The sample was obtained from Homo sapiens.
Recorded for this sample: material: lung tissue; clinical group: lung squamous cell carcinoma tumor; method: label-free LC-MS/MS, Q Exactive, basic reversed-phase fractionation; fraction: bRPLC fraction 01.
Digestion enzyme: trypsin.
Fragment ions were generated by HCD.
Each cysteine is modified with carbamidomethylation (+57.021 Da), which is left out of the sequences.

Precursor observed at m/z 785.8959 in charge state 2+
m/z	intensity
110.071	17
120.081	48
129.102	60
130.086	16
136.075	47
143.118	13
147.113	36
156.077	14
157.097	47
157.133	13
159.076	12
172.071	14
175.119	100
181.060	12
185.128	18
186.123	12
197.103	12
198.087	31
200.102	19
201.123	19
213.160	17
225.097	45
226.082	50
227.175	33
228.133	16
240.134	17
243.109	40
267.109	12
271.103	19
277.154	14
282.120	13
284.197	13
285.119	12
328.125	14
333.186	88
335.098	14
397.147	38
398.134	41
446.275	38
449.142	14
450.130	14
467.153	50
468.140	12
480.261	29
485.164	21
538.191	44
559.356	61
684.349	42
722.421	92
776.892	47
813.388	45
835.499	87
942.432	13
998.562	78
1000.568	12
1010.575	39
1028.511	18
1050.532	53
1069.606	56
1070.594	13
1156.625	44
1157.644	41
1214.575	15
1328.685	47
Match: QNGDSAYLYLLSAR
Estimated confidence: high, 99%
Other possibilities: nothing close
Modifications: none | Molecular formula: C69H107N19O23 | Error: -0.9 ppm | Matched intensity: 54% | Bond coverage: 10 of 13 | Source protein: RanBP-type and C3HC4-type zinc finger-containing protein 1 (RBCK1, Q9BYM8) | Residues: 121-134 | Measured neutral mass: 1569.777 Da | Stretches of unproven order: Q1-N2, G3-D4, S12-A13
Peak labels:
110.071	17	n/a
120.081	48	n/a
129.102	60	n/a
130.086	16	n/a
136.075	47	imm(Y)
143.118	13	n/a
147.113	36	n/a
156.077	14	n/a
157.097	47	n/a
157.133	13	n/a
159.076	12	int. SA
172.071	14	int. NG
175.119	100	y1
181.060	12	n/a
185.128	18	n/a
186.123	12	n/a
197.103	12	n/a
198.087	31	n/a
200.102	19	n/a
201.123	19	int. LS
213.160	17	n/a
225.097	45	b2-H2O
226.082	50	b2-NH3
227.175	33	int. LL
228.133	16	n/a
240.134	17	n/a
243.109	40	b2
267.109	12	n/a
271.103	19	n/a
277.154	14	int. YL
282.120	13	b3-H2O
284.197	13	n/a
285.119	12	n/a
328.125	14	n/a
333.186	88	y3
335.098	14	n/a
397.147	38	b4-H2O
398.134	41	b4-NH3
446.275	38	y4
449.142	14	n/a
450.130	14	n/a
467.153	50	n/a
468.140	12	n/a
480.261	29	n/a
485.164	21	b5-NH3
538.191	44	n/a
559.356	61	y5
684.349	42	n/a
722.421	92	y6
776.892	47	prec-H2O(2+)
813.388	45	n/a
835.499	87	y7
942.432	13	n/a
998.562	78	y8
1000.568	12	n/a
1010.575	39	n/a
1028.511	18	n/a
1050.532	53	n/a
1069.606	56	y9
1070.594	13	n/a
1156.625	44	y10
1157.644	41	n/a
1214.575	15	n/a
1328.685	47	y12